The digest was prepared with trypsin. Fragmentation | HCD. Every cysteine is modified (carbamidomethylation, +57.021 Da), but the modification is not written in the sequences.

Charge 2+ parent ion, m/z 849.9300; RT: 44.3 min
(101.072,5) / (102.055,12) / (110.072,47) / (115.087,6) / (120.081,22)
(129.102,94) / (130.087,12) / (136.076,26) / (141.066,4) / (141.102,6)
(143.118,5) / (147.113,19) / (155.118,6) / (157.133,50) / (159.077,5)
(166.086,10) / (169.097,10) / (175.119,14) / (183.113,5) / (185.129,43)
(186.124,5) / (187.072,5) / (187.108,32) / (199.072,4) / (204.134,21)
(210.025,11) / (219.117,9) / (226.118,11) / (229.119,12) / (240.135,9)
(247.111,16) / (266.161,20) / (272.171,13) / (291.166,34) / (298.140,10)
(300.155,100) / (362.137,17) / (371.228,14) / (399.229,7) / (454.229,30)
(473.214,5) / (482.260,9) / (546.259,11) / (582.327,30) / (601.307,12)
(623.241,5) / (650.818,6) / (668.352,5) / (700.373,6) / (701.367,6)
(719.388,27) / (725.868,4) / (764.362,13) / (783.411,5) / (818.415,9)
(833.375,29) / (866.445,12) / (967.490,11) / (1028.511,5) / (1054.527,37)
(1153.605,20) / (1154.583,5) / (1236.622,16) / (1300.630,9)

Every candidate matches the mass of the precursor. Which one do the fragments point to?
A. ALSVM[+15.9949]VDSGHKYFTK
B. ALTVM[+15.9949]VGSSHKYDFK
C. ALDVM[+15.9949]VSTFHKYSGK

Choice C, ALDVM[+15.9949]VSTFHKYSGK. b and y ions matched to peaks: 4 for A, 3 for B and 16 for C.

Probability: 99%
Peak assignments: 110.072 -> H immonium, 120.081 -> F immonium, 129.102 -> y1-H2O, 130.087 -> y1-NH3, 136.076 -> Y immonium, 147.113 -> y1, 157.133 -> a2, 185.129 -> b2, 186.124 -> y2-H2O, 187.108 -> y2-NH3, 204.134 -> y2, 219.117 -> internal VM[+15.9949]-CO, 229.119 -> internal LD, 247.111 -> internal VM[+15.9949], 266.161 -> internal HK, 291.166 -> y3, 300.155 -> b3, 362.137 -> internal DVM[+15.9949], 371.228 -> a4, 399.229 -> b4, 454.229 -> y4, 473.214 -> internal STFH, 482.260 -> b5-CH4SO, 546.259 -> b5, 582.327 -> y5, 650.818 -> y11^2, 701.367 -> y6-H2O, 719.388 -> y6, 866.445 -> y7, 967.490 -> y8, 1054.527 -> y9, 1153.605 -> y10, 1300.630 -> y11